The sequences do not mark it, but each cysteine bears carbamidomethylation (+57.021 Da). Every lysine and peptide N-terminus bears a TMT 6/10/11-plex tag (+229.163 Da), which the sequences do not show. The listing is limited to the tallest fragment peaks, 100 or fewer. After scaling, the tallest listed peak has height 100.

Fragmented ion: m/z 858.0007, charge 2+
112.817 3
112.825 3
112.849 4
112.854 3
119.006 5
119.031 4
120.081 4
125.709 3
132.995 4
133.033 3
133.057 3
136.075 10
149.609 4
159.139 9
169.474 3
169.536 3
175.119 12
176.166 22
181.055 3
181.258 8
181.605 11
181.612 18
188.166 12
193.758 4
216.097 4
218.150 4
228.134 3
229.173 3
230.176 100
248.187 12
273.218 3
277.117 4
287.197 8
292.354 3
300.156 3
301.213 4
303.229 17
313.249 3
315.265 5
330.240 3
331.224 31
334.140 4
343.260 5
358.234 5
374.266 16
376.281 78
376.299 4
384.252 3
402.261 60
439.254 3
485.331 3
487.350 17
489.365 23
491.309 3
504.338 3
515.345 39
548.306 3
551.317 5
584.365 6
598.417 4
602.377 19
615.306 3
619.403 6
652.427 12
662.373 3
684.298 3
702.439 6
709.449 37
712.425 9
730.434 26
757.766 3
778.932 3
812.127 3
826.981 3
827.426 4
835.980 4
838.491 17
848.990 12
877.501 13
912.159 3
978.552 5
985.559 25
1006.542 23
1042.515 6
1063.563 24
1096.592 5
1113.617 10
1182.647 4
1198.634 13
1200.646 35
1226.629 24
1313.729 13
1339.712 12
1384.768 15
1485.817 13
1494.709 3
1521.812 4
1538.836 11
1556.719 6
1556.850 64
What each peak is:
* 376.281 = y1 +K
* 489.365 = y2 +I
* 652.427 = y3 +Y
* 709.449 = y4 +G
* 838.491 = y5 +E
* 985.559 = y6 +F
* 1113.617 = y7 +Q
* 1200.646 = y8 +S
* 1313.729 = y9 +I
* 1384.768 = y10 +A
* 331.224 = b1 +T
* 402.261 = b2 +A
* 515.345 = b3 +I
* 602.377 = b4 +S
* 730.434 = b5 +Q
* 877.501 = b6 +F
* 1006.542 = b7 +E
* 1063.563 = b8 +G
* 1226.629 = b9 +Y
* 1339.712 = b10 +I
* 1096.592 = y7-NH3
* 548.306 = y7-H2O++
* 1182.647 = y8-H2O
* 384.252 = b2-H2O
* 584.365 = b4-H2O
* 712.425 = b5-H2O
* 303.229 = a1
* 374.266 = a2
* 487.350 = a3
* 702.439 = a5
* 978.552 = a7
* 1198.634 = a9
* 848.990 = p-H2O++
* 216.097 = internal-SQ
* 277.117 = internal-FE
* 334.140 = internal-FEG
* 120.081 = imm F
* 136.075 = imm Y
Best candidate: TAISQFEGYIK, 99%
Molecular formula: C74[13C]8H129N15[15N]2O22
Error: +9.4 ppm
Matched intensity: 59%
Cleavages seen: 10 of 10
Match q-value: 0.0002
Protein: Lon protease (lon, P0A9M0)
Taxon: Escherichia coli
Observed mass: 1713.987 Da
Residues the ladder does not order: none

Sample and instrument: This sample is of Escherichia coli origin. The proteins were cleaved with trypsin. Instrument and fragmentation method: Orbitrap Fusion, HCD.